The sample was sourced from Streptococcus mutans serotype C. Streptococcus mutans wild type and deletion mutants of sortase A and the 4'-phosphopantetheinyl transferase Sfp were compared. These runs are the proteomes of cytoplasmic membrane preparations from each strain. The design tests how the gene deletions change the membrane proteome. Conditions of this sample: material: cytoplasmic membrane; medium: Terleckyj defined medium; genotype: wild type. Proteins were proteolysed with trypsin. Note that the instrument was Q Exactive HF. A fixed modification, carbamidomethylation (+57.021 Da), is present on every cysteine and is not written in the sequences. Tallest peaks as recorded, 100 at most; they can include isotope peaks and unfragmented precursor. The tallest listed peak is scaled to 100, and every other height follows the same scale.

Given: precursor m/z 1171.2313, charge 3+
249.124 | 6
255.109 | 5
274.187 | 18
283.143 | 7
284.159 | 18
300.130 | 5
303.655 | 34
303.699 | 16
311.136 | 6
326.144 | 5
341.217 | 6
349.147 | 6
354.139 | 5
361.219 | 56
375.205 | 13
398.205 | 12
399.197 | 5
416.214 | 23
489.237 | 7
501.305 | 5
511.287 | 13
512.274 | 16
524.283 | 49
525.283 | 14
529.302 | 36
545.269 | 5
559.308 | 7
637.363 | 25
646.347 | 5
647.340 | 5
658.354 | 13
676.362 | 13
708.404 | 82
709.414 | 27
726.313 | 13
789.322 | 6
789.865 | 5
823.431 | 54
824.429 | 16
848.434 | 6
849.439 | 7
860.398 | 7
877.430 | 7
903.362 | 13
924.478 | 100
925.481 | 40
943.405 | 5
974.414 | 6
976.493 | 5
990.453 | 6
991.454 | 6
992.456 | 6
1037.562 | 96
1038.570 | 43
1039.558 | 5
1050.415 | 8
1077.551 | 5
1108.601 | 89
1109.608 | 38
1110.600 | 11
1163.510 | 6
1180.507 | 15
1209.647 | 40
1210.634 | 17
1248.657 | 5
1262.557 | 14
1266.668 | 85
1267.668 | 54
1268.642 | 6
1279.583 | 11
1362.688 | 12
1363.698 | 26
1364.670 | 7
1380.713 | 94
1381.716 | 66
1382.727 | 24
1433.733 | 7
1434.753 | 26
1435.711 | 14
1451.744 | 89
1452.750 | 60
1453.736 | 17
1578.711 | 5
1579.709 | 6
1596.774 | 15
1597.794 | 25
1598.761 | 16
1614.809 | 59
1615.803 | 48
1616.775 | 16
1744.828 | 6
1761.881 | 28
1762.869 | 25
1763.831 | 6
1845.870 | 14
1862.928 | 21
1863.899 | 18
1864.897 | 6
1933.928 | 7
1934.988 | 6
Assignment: STINLFNSMGDVGGNAATFYANGTALTDALYSVR
Probability correct: 99%
Next best: n/a
Modifications: none
Theoretical neutral mass: 3510.6725 Da
Error: -0.1 ppm
Protein match: YfhO family protein (IGS65_007125, A0AAX1K1T0)
Position in protein: 613-646
Precursor neutral mass: 3510.672 Da
Ion assignments: 249.124 TF internal; 274.187 y2; 283.143 FY-CO internal; 284.159 b3-H2O; 300.130 GGNA internal; 311.136 FY internal; 341.217 INL internal; 349.147 FNS internal; 361.219 y3; 375.205 NLF internal; 398.205 b4-H2O; 416.214 b4; 501.305 a5; 511.287 b5-H2O; 512.274 b5-NH3; 524.283 y4; 525.283 y4 iso1; 529.302 b5; 637.363 y5; 658.354 b6-H2O; 676.362 b6; 708.404 y6; 709.414 y6 iso1; 823.431 y7; 824.429 y7 iso1; 924.478 y8; 925.481 y8 iso1; 991.454 b9-NH3; 992.456 b9-NH3 iso1; 1037.562 y9; 1038.570 y9 iso1; 1108.601 y10; 1109.608 y10 iso1; 1163.510 b11-NH3; 1209.647 y11; 1248.657 y12-H2O; 1266.668 y12; 1267.668 y12 iso1; 1362.688 y13-H2O; 1363.698 y13-NH3; 1380.713 y13; 1381.716 y13 iso1; 1382.727 y13 iso2; 1433.733 y14-H2O; 1451.744 y14; 1452.750 y14 iso1; 1578.711 b16; 1579.709 b16 iso1; 1597.794 y15-NH3; 1614.809 y15; 1615.803 y15 iso1; 1761.881 y16; 1862.928 y17